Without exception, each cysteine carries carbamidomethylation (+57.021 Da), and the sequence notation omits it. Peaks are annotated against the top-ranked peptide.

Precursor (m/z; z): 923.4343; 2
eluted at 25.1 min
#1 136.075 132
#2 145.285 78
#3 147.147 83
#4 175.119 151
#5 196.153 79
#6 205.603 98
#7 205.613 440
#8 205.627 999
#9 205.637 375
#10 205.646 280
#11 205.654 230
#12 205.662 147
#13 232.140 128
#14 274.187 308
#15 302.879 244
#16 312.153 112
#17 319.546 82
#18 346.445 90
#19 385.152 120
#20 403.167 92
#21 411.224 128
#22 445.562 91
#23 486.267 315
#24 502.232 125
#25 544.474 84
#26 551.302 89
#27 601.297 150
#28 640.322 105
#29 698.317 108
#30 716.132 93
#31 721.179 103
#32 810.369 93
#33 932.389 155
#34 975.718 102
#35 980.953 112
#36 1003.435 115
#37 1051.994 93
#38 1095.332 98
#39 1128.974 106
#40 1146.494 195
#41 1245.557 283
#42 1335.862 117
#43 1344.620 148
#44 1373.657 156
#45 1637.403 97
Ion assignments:
- y1, 175.119
- y2, 274.187
- y4, 486.267
- y8, 932.389
- y10, 1146.494
- y12, 1344.620
- b3, 403.167
- b4, 502.232
- b5, 601.297
- b11, 1245.557
- y6-H2O, 698.317
- b3-H2O, 385.152
- internal-PDV, 312.153
Top hit: [+42.0106]-VTCVVVDVSEDDPDVR
Confidence: 0.85
Next best: other (prob. 0.15)
Modified residues: acetylation on the N-terminus; Elemental formula: C76H124N20O31S; Precursor error: +4.2 ppm; Matched intensity: 30%; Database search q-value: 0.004; Source protein: MAb 110 heavy chain (HC, A0A0F7QZE4); Taxon: Mus musculus; Observed mass: 1844.854 Da; Residues the ladder does not order: V1-C3, D7-V8, S9-D11, P13-D14

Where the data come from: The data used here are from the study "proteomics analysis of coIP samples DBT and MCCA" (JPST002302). Origin (species): Mus musculus. For digestion, trypsin was used. Mass spectrometer: Q Exactive. Fragmentation method: HCD.